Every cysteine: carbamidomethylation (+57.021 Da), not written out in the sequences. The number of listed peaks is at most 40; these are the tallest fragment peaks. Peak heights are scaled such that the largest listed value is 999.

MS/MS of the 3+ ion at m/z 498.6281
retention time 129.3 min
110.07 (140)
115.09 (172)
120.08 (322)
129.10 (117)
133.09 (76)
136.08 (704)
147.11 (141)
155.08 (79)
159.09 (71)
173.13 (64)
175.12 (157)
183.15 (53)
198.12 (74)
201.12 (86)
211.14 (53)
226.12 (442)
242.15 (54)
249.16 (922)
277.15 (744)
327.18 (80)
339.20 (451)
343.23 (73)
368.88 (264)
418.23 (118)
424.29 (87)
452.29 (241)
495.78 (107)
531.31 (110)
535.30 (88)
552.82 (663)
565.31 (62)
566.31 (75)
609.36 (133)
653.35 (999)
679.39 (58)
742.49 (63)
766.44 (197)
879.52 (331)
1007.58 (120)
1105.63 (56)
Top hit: LYLPQLIPHMLR 99%
Modified residues: none; Monoisotopic mass: 1492.8588 Da; Cleavages seen: 7 of 11; Protein match: Serine/threonine-protein kinase mTOR (MTOR, P42345); Residues: 1069-1080; Species: Homo sapiens; Precursor neutral mass: 1492.862 Da; Order not fixed by the main ion series: L1-Y2, P8-L11
Fragment matches:
* 110.07 = imm. H
* 136.08 = imm. Y
* 175.12 = y1
* 183.15 = internal LP-CO
* 198.12 = internal PQ-CO
* 211.14 = internal LP
* 226.12 = internal PQ
* 242.15 = internal QL
* 249.16 = a2
* 277.15 = b2
* 327.18 = y5++
* 339.20 = internal LPQ
* 368.88 = y9+++
* 452.29 = internal LPQL
* 495.78 = y8-NH3++
* 552.82 = y9++
* 609.36 = y10++
* 653.35 = y5
* 766.44 = y6
* 879.52 = y7
* 1007.58 = y8

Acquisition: organism=Homo sapiens. Sample details: material: glioblastoma cell line cells. Precursor fragmentation: HCD.